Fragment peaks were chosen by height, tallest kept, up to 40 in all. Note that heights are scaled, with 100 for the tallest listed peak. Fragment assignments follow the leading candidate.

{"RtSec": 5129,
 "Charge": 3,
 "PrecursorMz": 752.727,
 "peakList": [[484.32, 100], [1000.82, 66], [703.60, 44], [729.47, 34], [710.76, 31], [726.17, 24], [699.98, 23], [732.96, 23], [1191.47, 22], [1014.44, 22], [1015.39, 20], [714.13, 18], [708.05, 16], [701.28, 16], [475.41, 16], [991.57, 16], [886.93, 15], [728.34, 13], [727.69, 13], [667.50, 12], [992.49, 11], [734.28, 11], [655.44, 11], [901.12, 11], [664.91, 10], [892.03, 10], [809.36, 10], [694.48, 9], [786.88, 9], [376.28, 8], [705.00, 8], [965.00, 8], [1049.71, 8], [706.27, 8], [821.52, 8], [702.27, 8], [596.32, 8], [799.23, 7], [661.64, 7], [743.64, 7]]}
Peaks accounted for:
  376.28 y1
  484.32 y4²⁺
  664.91 y7²⁺
  729.47 y8²⁺
  786.88 y9²⁺
  799.23 b4
  821.52 y10-H3PO4²⁺
  886.93 y11-H3PO4²⁺
  701.28 b4-H3PO4
  596.32 b8-H3PO4²⁺
  892.03 b11-H3PO4²⁺
  702.27 b4-H3PO4 M+1
Putative peptide: [TMT6plex]-RMS[Phospho]DEFVDSFK[TMT6plex]K[TMT6plex], probability 98%
Modified residues: a TMT 6/10/11-plex tag on the N-terminus, phosphorylation on S3, a TMT 6/10/11-plex tag on K11 and a TMT 6/10/11-plex tag on K12
Calculated monoisotopic mass: 2255.1630 Da
Intensity explained: 32%
Measured neutral mass: 2255.159 Da
Order not shown by the fragments: R1-S3, F6-D8, S9-K11

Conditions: Sample species: Homo sapiens. Experimental condition: strain: HEK293T; material: cells; extract: phosphopeptide enrichment (Fe-NTA); fraction: 1. Protein cleavage by trypsin. Spectra from Orbitrap Fusion Lumos, fragmentation method CID. Fragment m/z values are accurate only to about 0.5.